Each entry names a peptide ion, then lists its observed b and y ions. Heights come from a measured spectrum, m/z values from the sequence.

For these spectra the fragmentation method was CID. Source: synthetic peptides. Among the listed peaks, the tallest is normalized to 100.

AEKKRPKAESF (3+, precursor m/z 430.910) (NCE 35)
165.095 1 b3^2
166.086 45 y1
201.087 8 b2
229.142 2 b4^2
253.118 12 y2
291.150 1 y5^2
307.193 8 b5^2
329.182 2 b3
339.676 7 y6^2
382.161 66 y3
417.727 8 y7^2
419.767 25 b7^2
453.198 1 y4
455.285 4 b8^2
457.277 3 b4
481.775 12 y8^2
519.806 40 b9^2
545.822 70 y9^2
563.322 100 b10^2
610.343 4 y10^2
613.378 4 b5
678.346 8 y6
710.431 1 b6
834.447 1 y7
838.526 1 b7
909.563 1 b8
962.542 1 y8

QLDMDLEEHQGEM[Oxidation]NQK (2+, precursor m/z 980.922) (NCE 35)
389.214 5 y3
488.217 5 b4
536.250 11 y4
556.240 5 b9^2
623.262 17 y10^2
665.292 8 y5
679.804 24 y11^2
713.301 3 b12^2
716.328 15 b6
722.314 30 y6
737.317 8 y12^2
786.819 8 b13^2
802.838 74 y13^2
843.840 6 b14^2
845.371 8 b7
850.372 47 y7
916.893 100 y15^2
974.414 19 b8
987.431 21 y8
1111.472 15 b9
1116.474 47 y9
1239.531 19 b10
1245.516 34 y10
1296.552 3 b11
1358.600 16 y11
1425.595 17 b12
1572.630 11 b13
1604.668 2 y13
1686.673 2 b14
1719.695 10 y14

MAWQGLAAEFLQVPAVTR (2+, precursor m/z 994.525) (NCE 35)
276.167 1 y2
375.235 2 y3
389.164 1 b3
446.272 1 y4
515.806 1 y9^2
517.223 2 b4
543.325 100 y5
574.244 1 b5
580.327 1 y10^2
642.393 45 y6
651.364 1 y12^2
687.328 4 b6
707.906 1 y13^2
736.417 1 y14^2
758.365 7 b7
770.452 26 y7
800.446 3 y15^2
829.403 8 b8
883.536 17 y8
893.486 3 y16^2
929.005 1 y17^2
958.445 11 b9
1030.604 21 y9
1105.514 13 b10
1159.647 20 y10
1218.598 22 b11
1230.684 23 y11
1301.721 18 y12
1346.656 23 b12
1414.805 2 y13
1445.725 65 b13
1471.827 8 y14
1542.777 1 b14
1599.885 1 y15
1613.814 1 b15
1712.883 5 b16
1785.965 1 y16
1813.931 2 b17
1857.002 1 y17

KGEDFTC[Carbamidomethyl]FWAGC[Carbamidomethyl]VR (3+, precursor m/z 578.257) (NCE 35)
175.119 2 y1
186.124 1 b2
217.613 1 y3^2
246.123 1 y4^2
274.187 1 y2
281.642 6 y5^2
289.134 1 b5^2
315.166 1 b3
374.682 13 y6^2
419.674 1 b7^2
430.193 1 b4
434.218 9 y3
448.216 14 y7^2
491.239 100 y4
493.208 12 b8^2
528.231 4 y8^2
562.277 76 y5
577.262 1 b5
586.247 13 b9^2
621.766 88 b10^2
650.277 6 b11^2
652.289 1 y10^2
678.309 3 b6
730.292 2 b12^2
748.356 25 y6
774.324 1 y12^2
779.826 8 b13^2
838.340 13 b7
895.424 3 y7
985.408 19 b8
1171.488 3 b9
1242.525 1 b10

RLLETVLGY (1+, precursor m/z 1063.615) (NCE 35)
352.187 1 y3
383.277 11 b3
451.255 2 y4
512.319 92 b4
552.303 21 y5
613.367 26 b5
681.345 1 y6
712.435 31 b6
794.429 5 y7
825.519 43 b7
882.541 100 b8
907.513 1 y8

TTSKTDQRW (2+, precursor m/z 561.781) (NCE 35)
203.103 2 b2
205.097 1 y1
290.135 1 b3
361.198 2 y2
417.217 7 y6^2
418.230 5 b4
459.736 10 b8^2
460.733 34 y7^2
489.257 100 y3
511.257 8 y8^2
519.277 4 b5
604.284 9 y4
634.304 60 b6
705.331 36 y5
762.363 1 b7
833.426 5 y6
918.464 1 b8
920.458 12 y7
1021.506 1 y8

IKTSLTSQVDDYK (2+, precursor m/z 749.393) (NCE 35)
242.186 10 b2
310.176 31 y2
343.234 4 b3
366.219 1 b7^2
384.182 1 y6^2
425.203 13 y3
430.248 4 b8^2
430.266 4 b4
478.222 1 y8^2
537.295 1 b10^2
540.230 11 y4
543.350 12 b5
578.280 5 y10^2
594.809 1 b11^2
628.804 3 y11^2
639.298 11 y5
644.398 11 b6
676.341 2 b12^2
692.851 32 y12^2
731.430 27 b7
767.357 5 y6
854.389 33 y7
859.488 7 b8
955.437 60 y8
958.557 11 b9
1068.521 16 y9
1073.584 24 b10
1155.553 37 y10
1188.611 70 b11
1256.600 100 y11
1351.674 10 b12
1384.695 1 y12

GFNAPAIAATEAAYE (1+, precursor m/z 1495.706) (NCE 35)
453.198 1 y4
487.230 1 b5
558.267 1 b6
582.241 1 y5
671.351 4 b7
683.288 2 y6
742.388 8 b8
754.325 1 y7
813.425 9 b9
825.362 5 y8
914.473 7 b10
938.447 3 y9
1009.484 1 y10
1043.516 18 b11
1106.536 18 y11
1114.553 33 b12
1177.573 4 y12
1185.590 76 b13
1291.616 3 y13
1348.653 100 b14
1438.685 1 y14

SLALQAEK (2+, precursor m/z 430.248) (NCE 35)
147.113 2 y1
201.123 34 b2
272.160 13 b3
276.155 3 y2
294.671 1 y5^2
330.190 4 y6^2
347.193 6 y3
385.245 6 b4
386.732 3 y7^2
475.251 14 y4
513.303 3 b5
584.340 2 b6
588.335 23 y5
659.372 100 y6
713.383 4 b7
772.456 1 y7